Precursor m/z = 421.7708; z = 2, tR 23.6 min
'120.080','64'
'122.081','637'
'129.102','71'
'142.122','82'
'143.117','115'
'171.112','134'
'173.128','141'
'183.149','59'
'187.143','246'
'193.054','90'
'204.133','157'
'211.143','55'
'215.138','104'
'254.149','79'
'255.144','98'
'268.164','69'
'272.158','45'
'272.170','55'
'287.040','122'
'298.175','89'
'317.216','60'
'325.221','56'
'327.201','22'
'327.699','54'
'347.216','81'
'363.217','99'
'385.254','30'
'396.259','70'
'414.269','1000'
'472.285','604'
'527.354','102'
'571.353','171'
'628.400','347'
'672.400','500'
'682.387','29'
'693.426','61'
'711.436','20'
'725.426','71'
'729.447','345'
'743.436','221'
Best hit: ITTLPLGK 99%
Modifications: none | Formula: C39H71N9O11 | Theoretical neutral mass: 841.5273 Da | Explained intensity: 42% | Cleavages seen: 6 of 7 | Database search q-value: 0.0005 | Source protein: 5'-3' exoribonuclease 2 (SS50377_13527, V6LQB9) | Residues: 399-406 | Organism: Spironucleus salmonicida | Order not fixed by the main ion series: G7-K8
Assignments:
- y1-H2O, 129.102
- a2, 187.143
- y2, 204.133
- b2, 215.138
- internal-PLG, 268.164
- b3-H2O, 298.175
- y3, 317.216
- y4-H2O, 396.259
- y4, 414.269
- y5, 527.354
- y6, 628.400
- y7-H2O, 711.436
- y7, 729.447

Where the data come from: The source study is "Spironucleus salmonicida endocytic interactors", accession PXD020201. The specimen is from Spironucleus salmonicida. The sample: extract: native anti-HA co-immunoprecipitation eluate. The digestion used trypsin. Instrument for these spectra: Orbitrap Fusion Lumos.